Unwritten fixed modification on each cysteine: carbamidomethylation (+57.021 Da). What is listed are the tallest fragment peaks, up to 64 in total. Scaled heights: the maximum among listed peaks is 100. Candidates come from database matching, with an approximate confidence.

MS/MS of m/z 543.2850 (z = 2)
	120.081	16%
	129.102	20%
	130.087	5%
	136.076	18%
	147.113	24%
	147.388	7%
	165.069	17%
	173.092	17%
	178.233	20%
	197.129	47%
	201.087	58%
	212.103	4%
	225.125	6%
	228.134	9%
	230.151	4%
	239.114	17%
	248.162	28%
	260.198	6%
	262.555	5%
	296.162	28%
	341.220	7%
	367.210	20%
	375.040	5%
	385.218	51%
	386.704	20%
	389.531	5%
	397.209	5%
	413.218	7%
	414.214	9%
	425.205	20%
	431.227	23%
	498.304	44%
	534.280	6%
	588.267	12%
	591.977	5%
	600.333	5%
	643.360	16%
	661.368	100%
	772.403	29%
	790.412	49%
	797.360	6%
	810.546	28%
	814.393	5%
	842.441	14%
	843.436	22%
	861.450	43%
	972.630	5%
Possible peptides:
1. (pyro)-QIAEYLHTK [0.99]
Modified residues: cyclisation to pyroglutamate on the N-terminus
Monoisotopic mass: 1084.5553 Da
Error: +0.1 ppm
Explained intensity: 81%
Bond coverage: 7 of 8
Residues the ladder does not order: Q1-I2
Assigned peaks:
mz,ion
147.11,y1
248.16,y2
385.22,y3
498.30,y4
661.37,y5
790.41,y6
861.45,y7
431.23,y7++
225.13,b2
296.16,b3
425.21,b4
588.27,b5
129.10,y1-H2O
130.09,y1-NH3
230.15,y2-H2O
367.21,y3-H2O
643.36,y5-H2O
772.40,y6-H2O
386.70,y6-H2O++
843.44,y7-H2O
197.13,a2
397.21,a4
534.28,p-H2O++
173.09,AE-CO internal
201.09,AE internal
239.11,HT internal
414.21,YLH internal
136.08,immonium Y

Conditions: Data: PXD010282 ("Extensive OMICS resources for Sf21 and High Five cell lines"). Organisms in this study: Spodoptera frugiperda and Trichoplusia ni. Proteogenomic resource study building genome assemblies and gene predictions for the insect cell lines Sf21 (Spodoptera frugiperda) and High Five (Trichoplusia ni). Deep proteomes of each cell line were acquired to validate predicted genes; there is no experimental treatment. Sample details: strain: High Five; material: cells; extract: tryptic peptides, high pH reversed-phase prefractionated; method: MaxQuant Andromeda peak list, HCD FTMS. Digest: trypsin. Note that fragments of known charge are reported as if singly charged.